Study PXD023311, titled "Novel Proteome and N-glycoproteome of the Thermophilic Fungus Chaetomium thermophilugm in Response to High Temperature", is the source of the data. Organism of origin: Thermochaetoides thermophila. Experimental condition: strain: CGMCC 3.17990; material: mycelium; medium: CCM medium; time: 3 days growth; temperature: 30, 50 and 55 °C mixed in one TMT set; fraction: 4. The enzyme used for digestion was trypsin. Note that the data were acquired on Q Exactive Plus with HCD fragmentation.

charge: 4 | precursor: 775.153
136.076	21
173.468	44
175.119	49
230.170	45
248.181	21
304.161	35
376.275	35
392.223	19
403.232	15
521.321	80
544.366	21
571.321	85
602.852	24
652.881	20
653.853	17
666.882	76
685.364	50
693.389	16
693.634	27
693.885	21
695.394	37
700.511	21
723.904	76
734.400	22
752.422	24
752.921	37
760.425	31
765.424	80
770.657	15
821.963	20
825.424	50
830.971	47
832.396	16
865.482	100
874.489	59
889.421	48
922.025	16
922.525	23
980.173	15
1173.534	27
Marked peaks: 865.482 -> b12-H2O(2+); 571.321 -> y5; 521.321 -> b5(2+); 765.424 -> b10-H2O(2+); 723.904 -> b9(2+); 666.882 -> b7(2+); 874.489 -> b12(2+); 825.424 -> y8-CH4SO; 685.364 -> y6; 175.119 -> y1; 889.421 -> y8; 830.971 -> b11(2+); 230.170 -> whole tag; 695.394 -> b8(2+); 304.161 -> y2; 1173.534 -> y11-CH4SO; 602.852 -> b6(2+); 922.525 -> b13-H2O(2+) iso1; 136.076 -> imm. Y; 700.511 -> b2; 821.963 -> b11-H2O(2+); 832.396 -> y7; 922.025 -> b13-H2O(2+); 403.232 -> y3
Proposed peptide: [TMT6plex]-LK[TMT6plex]PEDYQGGTISISNM[Oxidation]GM[Oxidation]NPAVER 90%
Theoretical neutral mass: 3096.5626 Da
Explained intensity: 74%
Backbone bonds with an ion: 15 of 23
Protein match: Dihydrolipoyllysine-residue acetyltransferase component of pyruvate dehydrogenase complex, mitochondrial (CTHT_0032020, G0S4X6)